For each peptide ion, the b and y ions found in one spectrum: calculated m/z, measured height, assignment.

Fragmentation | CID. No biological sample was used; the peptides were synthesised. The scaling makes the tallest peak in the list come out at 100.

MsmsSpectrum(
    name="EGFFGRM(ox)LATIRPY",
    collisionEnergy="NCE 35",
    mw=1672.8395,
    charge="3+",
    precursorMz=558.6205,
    data=[(279.134,4,"y(2)"),(325.187,7,"y(5)^2+"),(360.706,4,"y(6)^2+"),(435.235,19,"y(3)"),(477.729,11,"b(8)^2+"),(490.765,4,"y(8)^2+"),(513.247,44,"b(9)^2+"),(548.319,26,"y(4)"),(597.327,33,"y(10)^2+"),(649.367,100,"y(5)"),(670.861,19,"y(11)^2+"),(698.364,7,"b(12)^2+"),(720.404,26,"y(6)"),(744.395,7,"y(12)^2+")]
)

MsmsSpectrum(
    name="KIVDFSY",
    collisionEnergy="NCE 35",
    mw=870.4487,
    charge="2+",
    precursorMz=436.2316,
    data=[(182.081,49,"y(1)"),(242.186,5,"b(2)"),(269.113,29,"y(2)"),(341.255,37,"b(3)"),(345.695,4,"b(6)^2+"),(416.182,10,"y(3)"),(456.282,12,"b(4)"),(531.209,32,"y(4)"),(603.350,33,"b(5)"),(630.277,8,"y(5)"),(690.382,100,"b(6)")]
)

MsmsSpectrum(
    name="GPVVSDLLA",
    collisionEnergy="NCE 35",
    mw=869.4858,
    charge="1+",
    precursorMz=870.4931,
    data=[(353.218,2,"b(4)"),(440.250,2,"b(5)"),(518.282,1,"y(5)"),(555.277,6,"b(6)"),(617.350,4,"y(6)"),(668.361,32,"b(7)"),(781.445,100,"b(8)")]
)